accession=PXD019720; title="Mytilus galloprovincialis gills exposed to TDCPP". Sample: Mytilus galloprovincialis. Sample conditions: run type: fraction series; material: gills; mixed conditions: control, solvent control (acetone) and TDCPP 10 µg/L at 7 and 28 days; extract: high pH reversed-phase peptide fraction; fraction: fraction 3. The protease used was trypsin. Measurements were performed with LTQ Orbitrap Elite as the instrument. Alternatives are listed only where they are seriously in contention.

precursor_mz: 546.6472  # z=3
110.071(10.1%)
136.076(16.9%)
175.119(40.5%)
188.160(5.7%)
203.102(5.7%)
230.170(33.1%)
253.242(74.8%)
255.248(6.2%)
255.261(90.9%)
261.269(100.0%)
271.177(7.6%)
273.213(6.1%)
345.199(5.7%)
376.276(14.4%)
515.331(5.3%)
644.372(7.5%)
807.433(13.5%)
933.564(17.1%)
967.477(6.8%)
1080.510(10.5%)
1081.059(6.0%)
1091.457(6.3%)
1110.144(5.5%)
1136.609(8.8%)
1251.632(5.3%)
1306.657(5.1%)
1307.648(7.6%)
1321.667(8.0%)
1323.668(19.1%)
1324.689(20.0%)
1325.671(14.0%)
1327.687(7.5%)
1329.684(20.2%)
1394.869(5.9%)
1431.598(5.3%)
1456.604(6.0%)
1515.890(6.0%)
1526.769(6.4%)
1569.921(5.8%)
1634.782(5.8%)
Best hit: [TMT6plex]-DK[TMT6plex]EYENIIR
Confidence: 90%
Theoretical neutral mass: 1636.9190 Da
Precursor mass error: +0.5 ppm
Intensity explained: 20%
Measured neutral mass: 1636.920 Da
Order taken from the database: K2-E3, N6-I8
Assigned peaks: 136.076 is Y immonium, 175.119 is y1, 230.170 is intact tag, 271.177 is y2-NH3, 345.199 is b1, 515.331 is y4, 644.372 is y5, 807.433 is y6